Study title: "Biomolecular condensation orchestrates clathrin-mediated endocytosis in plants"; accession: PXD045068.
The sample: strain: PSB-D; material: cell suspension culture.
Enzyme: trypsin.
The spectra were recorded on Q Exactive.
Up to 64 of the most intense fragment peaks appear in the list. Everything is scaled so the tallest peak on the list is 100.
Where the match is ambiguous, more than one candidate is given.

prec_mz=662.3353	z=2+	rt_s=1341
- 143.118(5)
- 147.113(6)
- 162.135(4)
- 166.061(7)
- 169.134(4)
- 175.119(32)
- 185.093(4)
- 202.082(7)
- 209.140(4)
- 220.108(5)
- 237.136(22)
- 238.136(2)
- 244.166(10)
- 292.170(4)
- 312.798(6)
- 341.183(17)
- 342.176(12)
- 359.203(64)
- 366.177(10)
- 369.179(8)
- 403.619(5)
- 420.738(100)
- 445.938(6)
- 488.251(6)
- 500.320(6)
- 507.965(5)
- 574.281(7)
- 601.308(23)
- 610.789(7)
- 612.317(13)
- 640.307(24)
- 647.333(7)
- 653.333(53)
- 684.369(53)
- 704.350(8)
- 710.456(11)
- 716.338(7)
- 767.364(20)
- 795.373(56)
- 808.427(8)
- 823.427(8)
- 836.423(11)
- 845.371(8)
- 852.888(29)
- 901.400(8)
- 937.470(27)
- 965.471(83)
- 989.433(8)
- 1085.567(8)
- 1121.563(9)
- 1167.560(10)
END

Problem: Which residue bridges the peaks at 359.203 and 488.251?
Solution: Measured gap 129.048 versus residue mass 129.043: a match to glutamate (E).

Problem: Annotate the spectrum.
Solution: 175.119 = y1 +R, 359.203 = y3 +PS, 488.251 = y4 +E, 684.369 = y6 +PV, 420.738 = y7^2 +R, 369.179 = b4, 640.307 = b6 +DR, 836.423 = b8 +PV, 965.471 = b9 +E, 342.176 = y3-NH3, 341.183 = a4, 937.470 = a9, 653.333 = precursor-H2O^2, 185.093 = PS internal

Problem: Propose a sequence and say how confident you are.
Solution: [Gln->pyro-Glu]-QSAVDRPVEPSR (very strong)

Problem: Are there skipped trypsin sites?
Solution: None.

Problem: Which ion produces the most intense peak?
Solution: The annotation at m/z 420.738 is y7^2, which stands for the last 7 residues (RPVEPSR), charge 2+.

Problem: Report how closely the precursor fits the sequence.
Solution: Taking 662.3362 as the calculated m/z, the error equals -1.4 ppm.

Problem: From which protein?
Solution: Plant UBX domain-containing protein 5 (PUX5, Q7Y175), residues 188 to 199 (not unique: other genes encoding it, 2).